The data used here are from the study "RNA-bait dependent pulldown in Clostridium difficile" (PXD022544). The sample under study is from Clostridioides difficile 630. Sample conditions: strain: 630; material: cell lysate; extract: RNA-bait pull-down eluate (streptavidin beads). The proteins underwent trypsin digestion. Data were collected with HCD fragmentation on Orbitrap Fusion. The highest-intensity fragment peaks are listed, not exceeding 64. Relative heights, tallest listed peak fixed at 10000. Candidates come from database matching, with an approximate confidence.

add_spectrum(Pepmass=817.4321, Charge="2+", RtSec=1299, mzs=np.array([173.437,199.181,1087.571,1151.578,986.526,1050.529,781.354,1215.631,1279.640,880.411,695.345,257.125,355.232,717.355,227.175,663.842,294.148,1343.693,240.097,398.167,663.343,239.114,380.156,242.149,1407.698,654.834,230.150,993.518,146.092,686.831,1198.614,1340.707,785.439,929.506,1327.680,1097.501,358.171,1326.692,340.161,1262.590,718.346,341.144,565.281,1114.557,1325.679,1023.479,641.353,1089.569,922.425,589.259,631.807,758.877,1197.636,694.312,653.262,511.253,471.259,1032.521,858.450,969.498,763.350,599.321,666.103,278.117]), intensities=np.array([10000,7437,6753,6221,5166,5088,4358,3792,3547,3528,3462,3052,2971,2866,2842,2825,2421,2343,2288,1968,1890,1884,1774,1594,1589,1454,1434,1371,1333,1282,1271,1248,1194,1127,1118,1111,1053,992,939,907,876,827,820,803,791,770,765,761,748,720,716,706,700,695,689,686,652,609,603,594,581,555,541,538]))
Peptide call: LIQQTGLVSERDM[Oxidation]K (secure, 99%)
Mods: oxidation on M13
Calculated mass: 1632.8505 Da
Explained intensity: 66%
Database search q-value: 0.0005
Species: Clostridioides difficile
Neutral mass: 1632.850 Da
Residues whose order the peaks leave open: R11-D12, M13-K14
Assigned peaks: a2 (199.18), b2 (227.18), y2-CH4SO (230.15), internal IQ (242.15), internal QQ (257.13), y2 (294.15), internal QQT-H2O (340.16), b3 (355.23), internal QQT (358.17), internal IQQT (471.26), y4 (565.28), y11-NH3++ (631.81), b6 (641.35), y5 (694.31), y12-H2O++ (695.35), y6-CH4SO (717.36), y6-H2O (763.35), y6 (781.35), precursor-CH4SO++ (785.44), y7 (880.41), y8-CH4SO (929.51), y9-CH4SO (986.53), y8 (993.52), y9-H2O (1032.52), y9 (1050.53), y10-CH4SO (1087.57), y10 (1151.58), y11-CH4SO (1215.63), y11-NH3 (1262.59), y11 (1279.64), b12 (1340.71), y12-CH4SO (1343.69), y12 (1407.70)